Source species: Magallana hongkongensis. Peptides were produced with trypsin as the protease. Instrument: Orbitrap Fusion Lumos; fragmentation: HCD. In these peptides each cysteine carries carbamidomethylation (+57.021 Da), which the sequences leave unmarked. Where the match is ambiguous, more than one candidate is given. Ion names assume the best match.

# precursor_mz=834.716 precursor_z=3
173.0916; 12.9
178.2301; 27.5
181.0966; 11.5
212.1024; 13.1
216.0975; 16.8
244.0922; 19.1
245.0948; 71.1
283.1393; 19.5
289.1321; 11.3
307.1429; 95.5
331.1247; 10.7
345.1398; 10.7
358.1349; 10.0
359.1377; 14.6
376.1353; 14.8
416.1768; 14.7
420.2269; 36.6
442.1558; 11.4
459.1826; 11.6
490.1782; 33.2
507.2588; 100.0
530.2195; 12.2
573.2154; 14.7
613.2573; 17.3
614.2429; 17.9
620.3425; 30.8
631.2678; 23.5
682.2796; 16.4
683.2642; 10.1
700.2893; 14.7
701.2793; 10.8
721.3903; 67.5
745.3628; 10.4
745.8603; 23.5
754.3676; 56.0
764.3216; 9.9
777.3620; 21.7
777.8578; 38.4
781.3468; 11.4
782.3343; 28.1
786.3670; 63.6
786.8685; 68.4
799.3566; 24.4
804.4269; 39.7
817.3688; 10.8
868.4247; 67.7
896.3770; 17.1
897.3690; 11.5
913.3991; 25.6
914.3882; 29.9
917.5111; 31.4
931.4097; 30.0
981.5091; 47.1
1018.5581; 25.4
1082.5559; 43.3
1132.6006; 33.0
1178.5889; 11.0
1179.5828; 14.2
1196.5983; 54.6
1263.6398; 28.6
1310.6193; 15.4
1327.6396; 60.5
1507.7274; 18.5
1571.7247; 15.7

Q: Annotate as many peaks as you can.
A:
173.09 → b2
212.10 → int. NP
216.10 → int. NT
244.09 → int. QD
245.09 → int. PM[Oxidation]
283.14 → b3-H2O
289.13 → y2-H2O
307.14 → y2
331.12 → int. DNT
345.14 → int. TQD
358.13 → int. QDN
359.14 → int. NPM[Oxidation]
376.14 → int. PM[Oxidation]M
416.18 → b4
420.23 → y3
459.18 → int. TQDN
490.18 → int. NPM[Oxidation]M
507.26 → y4
530.22 → b5
613.26 → b6-H2O
614.24 → b6-NH3
620.34 → y5
631.27 → b6
700.29 → b7-H2O
701.28 → b7-NH3
721.39 → y6
754.37 → y13-CH4SO 2+
777.36 → y13-H2O 2+
777.86 → y13-NH3 2+
786.37 → y13 2+
786.87 → y13 2+ iso1
799.36 → b8-H2O
804.43 → y7-CH4SO
817.37 → b8
868.42 → y7
913.40 → b9-H2O
914.39 → b9-NH3
917.51 → y8-CH4SO
931.41 → b9
981.51 → y8
1018.56 → y9-CH4SO
1082.56 → y9
1132.60 → y10-CH4SO
1178.59 → y10-H2O
1179.58 → y10-NH3
1196.60 → y10
1263.64 → y11-CH4SO
1310.62 → y11-NH3
1327.64 → y11
1507.73 → y13-CH4SO
1571.72 → y13

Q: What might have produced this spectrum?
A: ATQDNTSVNPM[Oxidation]MNTLM[Oxidation]TLSLCK 95%

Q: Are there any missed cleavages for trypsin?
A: Zero.

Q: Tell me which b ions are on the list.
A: b2, b4, b5, b6, b8 and b9.

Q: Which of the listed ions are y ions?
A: y2, y3, y4, y5, y6, y7, y8, y9, y10, y11 and y13.